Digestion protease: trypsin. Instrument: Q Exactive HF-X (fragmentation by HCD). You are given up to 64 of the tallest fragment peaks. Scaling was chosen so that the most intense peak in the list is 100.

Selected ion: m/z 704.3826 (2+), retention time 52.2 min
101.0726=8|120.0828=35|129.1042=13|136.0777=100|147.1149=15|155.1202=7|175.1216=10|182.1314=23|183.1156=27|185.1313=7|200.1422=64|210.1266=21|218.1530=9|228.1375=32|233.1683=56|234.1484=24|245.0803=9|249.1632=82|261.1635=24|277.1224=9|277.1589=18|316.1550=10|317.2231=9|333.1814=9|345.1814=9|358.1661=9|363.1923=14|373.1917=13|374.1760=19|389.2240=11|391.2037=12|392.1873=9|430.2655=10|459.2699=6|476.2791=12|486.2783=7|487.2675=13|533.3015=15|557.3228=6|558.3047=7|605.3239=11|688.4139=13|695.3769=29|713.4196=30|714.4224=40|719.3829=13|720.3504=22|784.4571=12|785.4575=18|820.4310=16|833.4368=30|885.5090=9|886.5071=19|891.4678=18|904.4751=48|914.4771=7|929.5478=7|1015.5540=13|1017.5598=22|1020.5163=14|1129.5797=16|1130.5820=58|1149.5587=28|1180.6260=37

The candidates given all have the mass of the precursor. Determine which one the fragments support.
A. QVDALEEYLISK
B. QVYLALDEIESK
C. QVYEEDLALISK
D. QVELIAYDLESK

B, namely QVYLALDEIESK. Matched b and y ions per candidate: 5 for A, 13 for B, 6 for C and 6 for D.

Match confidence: 0.99
Peak identities: 136.08 immonium Y, 249.16 int YL-CO, 200.14 a2, 904.48 y8, 1180.63 y10, 228.14 b2, 833.44 y7, 695.38 precursor-H2O++, 234.15 y2, 1017.56 y9, 720.35 y6, 210.13 b2-H2O, 374.18 b3-NH3, 277.16 int YL, 147.11 y1, 363.19 y3, 688.41 b6, 129.10 y1-H2O, 373.19 b3-H2O, 391.20 b3, 476.28 y4, 605.32 y5, 358.17 int LDE, 345.18 y3-H2O, 245.08 int DE, 101.07 a1, 914.48 b8-H2O, 558.30 b5-NH3, 185.13 int LA, 486.28 b4-H2O
Another precursor seems to contribute: LFEEATWSIDAK (2+, m/z 705.36): 218.15 y2, 261.16 b2, 333.18 y3, 533.30 y5, 719.38 y6, 820.43 y7, 891.47 y8, 1020.52 y9, 1149.56 y10